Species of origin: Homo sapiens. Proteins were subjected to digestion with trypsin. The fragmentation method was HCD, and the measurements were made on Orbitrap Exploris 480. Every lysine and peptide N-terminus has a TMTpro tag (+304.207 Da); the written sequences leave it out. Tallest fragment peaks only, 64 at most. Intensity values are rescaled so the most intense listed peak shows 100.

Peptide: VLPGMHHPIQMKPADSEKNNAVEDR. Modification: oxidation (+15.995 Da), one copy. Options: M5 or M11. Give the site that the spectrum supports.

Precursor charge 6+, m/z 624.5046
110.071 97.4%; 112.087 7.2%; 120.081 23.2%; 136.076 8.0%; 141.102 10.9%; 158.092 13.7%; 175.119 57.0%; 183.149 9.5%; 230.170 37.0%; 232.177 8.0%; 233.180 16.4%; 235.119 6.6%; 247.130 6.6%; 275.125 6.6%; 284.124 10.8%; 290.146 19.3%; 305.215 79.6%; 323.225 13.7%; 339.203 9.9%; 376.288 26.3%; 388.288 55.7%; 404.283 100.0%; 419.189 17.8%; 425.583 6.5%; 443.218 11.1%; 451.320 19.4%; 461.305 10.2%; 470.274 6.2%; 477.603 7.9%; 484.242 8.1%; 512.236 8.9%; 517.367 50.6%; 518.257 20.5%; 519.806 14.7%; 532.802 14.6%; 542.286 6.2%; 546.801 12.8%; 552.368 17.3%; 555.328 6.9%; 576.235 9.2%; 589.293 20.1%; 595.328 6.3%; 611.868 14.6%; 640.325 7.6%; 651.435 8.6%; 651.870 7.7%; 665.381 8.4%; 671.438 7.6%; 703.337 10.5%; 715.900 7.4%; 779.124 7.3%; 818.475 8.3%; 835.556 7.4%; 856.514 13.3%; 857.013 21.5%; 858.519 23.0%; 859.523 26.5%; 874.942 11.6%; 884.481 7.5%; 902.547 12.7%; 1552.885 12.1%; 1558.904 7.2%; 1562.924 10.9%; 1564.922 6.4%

The assignment to M5 agrees with b10(3+) at 477.603, b7(2+) at 546.801 and b5 at 818.475, while the assignment to M11 does not. The modification is placed on M5, which gives VLPGM[+15.9949]HHPIQMKPADSEKNNAVEDR.

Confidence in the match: 99%
Identified fragments: H immonium 110.07, R-NH3 immonium 112.09, y1-NH3 158.09, y1 175.12, internal HP 235.12, internal HH-CO 247.13, internal HH 275.13, internal PAD 284.12, y2 290.15, cleaved tag 305.22, internal PIQ 339.20, a1 376.29, b1 404.28, y3 419.19, b10(3+) 477.60, b2 517.37, y4 518.26, b7(2+) 546.80, internal PGM[+15.9949]HH 576.24, y5 589.29, b8(2+) 595.33, b9(2+) 651.87, b12(3+) 665.38, b4 671.44, y6 703.34, b10(2+) 715.90, b5 818.48, y13(2+) 874.94, internal PIQMK 902.55